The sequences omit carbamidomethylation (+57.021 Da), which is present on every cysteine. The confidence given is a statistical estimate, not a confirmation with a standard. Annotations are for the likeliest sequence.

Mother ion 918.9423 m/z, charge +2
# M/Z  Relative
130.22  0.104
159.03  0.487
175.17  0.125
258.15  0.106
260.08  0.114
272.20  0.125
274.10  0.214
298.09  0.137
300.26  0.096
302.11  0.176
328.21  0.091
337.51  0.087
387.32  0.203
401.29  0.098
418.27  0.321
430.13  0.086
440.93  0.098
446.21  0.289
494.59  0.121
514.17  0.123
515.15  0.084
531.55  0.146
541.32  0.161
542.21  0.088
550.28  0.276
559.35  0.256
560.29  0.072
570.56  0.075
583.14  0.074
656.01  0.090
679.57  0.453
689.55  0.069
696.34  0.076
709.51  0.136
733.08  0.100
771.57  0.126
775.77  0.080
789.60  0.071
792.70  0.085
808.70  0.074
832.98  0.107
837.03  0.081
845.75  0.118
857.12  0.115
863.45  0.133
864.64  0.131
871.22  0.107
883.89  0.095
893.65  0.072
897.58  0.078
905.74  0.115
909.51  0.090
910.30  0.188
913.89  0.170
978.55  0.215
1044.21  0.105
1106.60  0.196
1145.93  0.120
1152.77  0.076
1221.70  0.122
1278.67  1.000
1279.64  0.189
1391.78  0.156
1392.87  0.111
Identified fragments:
ion	m/z
immonium W	159.03
y1	175.17
b3	260.08
y2	274.10
y3	387.32
a4	418.27
b4	446.21
b5-H2O	541.32
y4	550.28
b5	559.35
b5+i	560.29
y5	679.57
y12(2+)	696.34
y13(2+)	789.60
y7	863.45
y8	978.55
y9	1106.60
y10	1221.70
y11	1278.67
y11+i	1279.64
y12	1391.78
y12+i	1392.87
Proposed peptide: GSDWLGDQDAIEYLVR
Estimated confidence: 99%
Mods: none; Error: +0.6 ppm

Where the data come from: The sample material stems from Methylorubrum extorquens PA1. Recorded for this sample: strain: PA1; material: bacterial cells; setting: in planta (Arabidopsis thaliana phyllosphere). Digestion was done with trypsin. Fragmentation was carried out by HCD, with Orbitrap Fusion as the instrument. Fragment masses are of low resolution, good to about 0.5 m/z.